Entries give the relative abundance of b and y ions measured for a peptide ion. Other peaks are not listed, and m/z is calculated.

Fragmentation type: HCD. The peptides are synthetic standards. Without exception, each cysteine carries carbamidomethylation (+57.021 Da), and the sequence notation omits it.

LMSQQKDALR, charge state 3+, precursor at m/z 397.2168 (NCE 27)
[175.119,6] <y(1)>
[245.132,4] <b(2)>
[288.203,2] <y(2)>
[359.240,12] <y(3)>
[365.714,2] <y(6)++>
[429.743,4] <y(7)++>
[473.259,100] <y(8)++>
[474.267,27] <y(4)>
[538.779,75] <y(9)++>
[602.362,15] <y(5)>
[730.421,20] <y(6)>
[858.479,3] <y(7)>
[945.511,3] <y(8)>

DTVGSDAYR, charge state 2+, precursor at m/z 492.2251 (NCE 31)
[175.119,6] <y(1)>
[217.082,21] <b(2)>
[338.182,2] <y(2)>
[373.172,1] <b(4)>
[384.188,3] <y(7)++>
[409.219,13] <y(3)>
[524.246,6] <y(4)>
[611.278,16] <y(5)>
[668.300,100] <y(6)>
[767.368,35] <y(7)>

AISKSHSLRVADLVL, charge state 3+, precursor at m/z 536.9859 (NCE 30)
[132.102,36] <y(1)>
[185.128,4] <b(2)>
[231.170,6] <y(2)>
[487.287,1] <b(5)>
[490.785,1] <b(9)++>
[540.320,1] <b(10)++>
[575.838,2] <b(11)++>
[624.346,5] <b(6)>
[633.352,77] <b(12)++>
[689.894,100] <b(13)++>
[712.915,1] <y(13)++>
[739.428,27] <b(14)++>

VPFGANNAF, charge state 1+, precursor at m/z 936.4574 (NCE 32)
[166.086,4] <y(1)>
[197.128,68] <b(2)>
[237.123,5] <y(2)>
[344.197,22] <b(3)>
[351.166,9] <y(3)>
[401.218,56] <b(4)>
[465.209,10] <y(4)>
[472.255,55] <b(5)>
[586.298,59] <b(6)>
[593.268,8] <y(6)>
[700.341,59] <b(7)>
[740.336,8] <y(7)>
[771.378,44] <b(8)>
[837.389,100] <y(8)>

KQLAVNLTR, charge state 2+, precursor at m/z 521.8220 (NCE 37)
[175.119,15] <y(1)>
[257.161,8] <b(2)>
[276.167,4] <y(2)>
[370.245,6] <b(3)>
[389.251,4] <y(3)>
[441.282,2] <b(4)>
[503.294,17] <y(4)>
[602.362,21] <y(5)>
[673.399,56] <y(6)>
[786.483,100] <y(7)>
[914.542,54] <y(8)>

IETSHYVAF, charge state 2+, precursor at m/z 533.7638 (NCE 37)
[166.086,100] <y(1)>
[237.123,30] <y(2)>
[243.134,28] <b(2)>
[284.640,4] <b(5)++>
[344.182,2] <b(3)>
[366.172,7] <b(6)++>
[431.214,2] <b(4)>
[568.273,38] <b(5)>
[636.314,5] <y(5)>
[723.346,1] <y(6)>
[731.336,40] <b(6)>
[824.394,3] <y(7)>
[830.404,13] <b(7)>
[901.441,3] <b(8)>
[953.436,3] <y(8)>

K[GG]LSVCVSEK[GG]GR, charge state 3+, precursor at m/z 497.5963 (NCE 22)
[232.140,16] <y(2)>
[237.643,3] <y(3)++>
[302.164,4] <y(4)++>
[345.680,35] <y(5)++>
[351.684,23] <b(5)++>
[356.229,10] <b(2)>
[395.214,8] <y(6)++>
[401.218,10] <b(6)++>
[443.261,4] <b(3)>
[444.734,14] <b(7)++>
[474.278,27] <y(3)>
[475.230,16] <y(7)++>
[509.255,2] <b(8)++>
[524.764,3] <y(8)++>
[542.330,18] <b(4)>
[568.280,20] <y(9)++>
[603.321,40] <y(4)>
[624.822,3] <y(10)++>
[630.324,10] <b(9)++>
[658.835,2] <b(10)++>
[690.353,100] <y(5)>
[702.360,54] <b(5)>
[789.421,24] <y(6)>
[801.429,24] <b(6)>
[888.461,3] <b(7)>
[949.452,4] <y(7)>
[1017.503,2] <b(8)>

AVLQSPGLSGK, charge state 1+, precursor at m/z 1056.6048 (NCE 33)
[171.113,5] <b(2)>
[204.134,2] <y(2)>
[284.197,6] <b(3)>
[291.166,15] <y(3)>
[404.250,5] <y(4)>
[412.255,2] <b(4)>
[461.272,6] <y(5)>
[499.287,7] <b(5)>
[558.325,100] <y(6)>
[596.340,1] <b(6)>
[645.357,34] <y(7)>
[653.362,3] <b(7)>
[766.446,3] <b(8)>
[773.415,5] <y(8)>
[853.478,2] <b(9)>
[886.499,8] <y(9)>

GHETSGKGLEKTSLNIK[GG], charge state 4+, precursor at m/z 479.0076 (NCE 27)
[195.088,100] <b(2)>
[261.156,45] <y(1)>
[324.130,40] <b(3)>
[349.167,6] <b(7)++>
[374.240,15] <y(2)>
[377.678,6] <b(8)++>
[409.211,4] <b(12)+++>
[425.178,8] <b(4)>
[434.220,17] <b(9)++>
[475.916,8] <b(14)+++>
[498.741,23] <b(10)++>
[512.210,7] <b(5)>
[513.930,19] <b(15)+++>
[551.625,54] <b(16)+++>
[562.788,32] <b(11)++>
[569.231,22] <b(6)>
[580.338,21] <y(9)++>
[608.848,10] <y(10)++>
[613.312,13] <b(12)++>
[619.334,53] <y(16)+++>
[656.828,6] <b(13)++>
[688.399,9] <y(5)>
[697.326,13] <b(7)>
[713.370,12] <b(14)++>
[754.348,8] <b(8)>
[770.392,93] <b(15)++>
[826.934,21] <b(16)++>

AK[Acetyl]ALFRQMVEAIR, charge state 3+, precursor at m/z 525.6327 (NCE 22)
[242.150,18] <b(2)>
[313.187,8] <b(3)>
[426.271,1] <b(4)>
[429.253,3] <b(7)++>
[488.283,6] <y(4)>
[494.773,5] <b(8)++>
[501.779,4] <y(8)++>
[544.308,3] <b(9)++>
[575.313,9] <y(9)++>
[587.351,5] <y(5)>
[631.856,24] <y(10)++>
[667.374,100] <y(11)++>
[752.427,4] <y(12)++>
[857.499,1] <b(7)>

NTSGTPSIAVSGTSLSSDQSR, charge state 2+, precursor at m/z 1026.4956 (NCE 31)
[175.119,8] <y(1)>
[216.098,32] <b(2)>
[262.151,3] <y(2)>
[360.151,3] <b(4)>
[390.210,25] <y(3)>
[461.199,11] <b(5)>
[505.237,4] <y(4)>
[592.269,8] <y(5)>
[679.301,21] <y(6)>
[758.368,2] <b(8)>
[792.385,10] <y(7)>
[796.400,10] <y(16)++>
[829.405,3] <b(9)>
[879.417,18] <y(8)>
[918.950,3] <y(19)++>
[928.473,3] <b(10)>
[980.464,12] <y(9)>
[1037.486,38] <y(10)>
[1124.518,100] <y(11)>
[1223.586,46] <y(12)>
[1294.623,80] <y(13)>
[1407.707,17] <y(14)>
[1494.740,9] <y(15)>
[1591.792,99] <y(16)>
[1749.861,4] <y(18)>

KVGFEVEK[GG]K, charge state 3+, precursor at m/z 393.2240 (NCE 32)
[147.113,32] <y(1)>
[228.171,12] <b(2)>
[285.192,18] <b(3)>
[309.184,3] <y(4)++>
[389.251,86] <y(2)>
[432.261,79] <b(4)>
[516.280,6] <b(8)++>
[518.293,67] <y(3)>
[561.303,100] <b(5)>
[617.362,39] <y(4)>
[660.372,14] <b(6)>
[746.404,8] <y(5)>
[789.414,8] <b(7)>
[893.473,26] <y(6)>
[950.494,4] <y(7)>